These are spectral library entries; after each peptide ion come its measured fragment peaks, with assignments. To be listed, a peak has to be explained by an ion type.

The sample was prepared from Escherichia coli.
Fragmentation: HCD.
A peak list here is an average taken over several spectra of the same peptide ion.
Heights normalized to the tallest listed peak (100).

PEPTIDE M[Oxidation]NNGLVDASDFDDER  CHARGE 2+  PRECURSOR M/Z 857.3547
175.1190 : 33 = y1,
262.0860 : 20 = b2,
286.1402 : 56 = internal VDA,
304.1610 : 34 = y2,
385.2073 : 28 = internal GLVD,
681.2818 : 17 = y5,
796.3050 : 11 = y6,
848.3438 : 53 = parent-H2O(2+),
848.8483 : 100 = parent-H2O(2+) 13C,
883.3390 : 20 = y7,
954.3763 : 32 = y8,
1069.4031 : 64 = y9,
1168.4727 : 44 = y10,
1281.5638 : 14 = y11,
1338.5667 : 15 = y12
Posterior probability: 0.99